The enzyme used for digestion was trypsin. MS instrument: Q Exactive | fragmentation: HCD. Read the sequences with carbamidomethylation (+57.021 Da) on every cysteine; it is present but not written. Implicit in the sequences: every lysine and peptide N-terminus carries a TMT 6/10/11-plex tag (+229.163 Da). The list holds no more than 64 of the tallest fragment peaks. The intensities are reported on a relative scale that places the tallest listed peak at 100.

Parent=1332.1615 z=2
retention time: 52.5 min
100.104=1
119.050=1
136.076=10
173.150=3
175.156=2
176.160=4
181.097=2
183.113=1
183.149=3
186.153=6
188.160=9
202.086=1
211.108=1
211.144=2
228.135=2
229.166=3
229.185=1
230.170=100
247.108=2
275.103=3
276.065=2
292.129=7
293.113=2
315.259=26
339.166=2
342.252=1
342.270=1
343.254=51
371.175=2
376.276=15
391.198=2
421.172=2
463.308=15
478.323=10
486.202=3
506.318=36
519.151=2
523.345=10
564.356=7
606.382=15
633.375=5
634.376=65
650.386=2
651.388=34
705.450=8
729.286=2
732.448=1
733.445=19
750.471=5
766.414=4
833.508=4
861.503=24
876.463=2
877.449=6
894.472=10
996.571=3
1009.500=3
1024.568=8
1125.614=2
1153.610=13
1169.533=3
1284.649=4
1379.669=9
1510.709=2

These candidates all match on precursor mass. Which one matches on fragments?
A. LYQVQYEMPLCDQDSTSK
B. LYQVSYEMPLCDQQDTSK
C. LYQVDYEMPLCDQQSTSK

Best fit: A

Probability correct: 99%
Ion assignments:
- 230.170: intact tag
- 634.376: b3
- 343.254: b1
- 506.318: b2
- 651.388: y4
- 315.259: a1
- 861.503: b5
- 733.445: b4
- 463.308: y2
- 606.382: a3
- 376.276: y1
- 1153.610: b7
- 136.076: imm(Y)
- 478.323: a2
- 894.472: y6
- 1379.669: y10
- 705.450: a4
- 1024.568: b6
- 564.356: y3
- 292.129: internal-YQ
- 877.449: y6-NH3
- 633.375: y4-H2O
- 833.508: a5
- 766.414: y5
- 1284.649: b8
- 486.202: internal-PLCD
- 996.571: a6
- 1009.500: y7
- 183.149: internal-PL-CO
- 1169.533: y8
- 275.103: internal-YE-H2O
- 876.463: y6-H2O
- 1125.614: a7
- 228.135: internal-QV
- 729.286: internal-PLCDQD
- 1510.709: y11
- 421.172: internal-QYE
- 293.113: internal-YE
- 371.175: internal-PLC
- 211.144: internal-PL
- 519.151: internal-CDQD
- 391.198: internal-YQV
- 276.065: internal-CD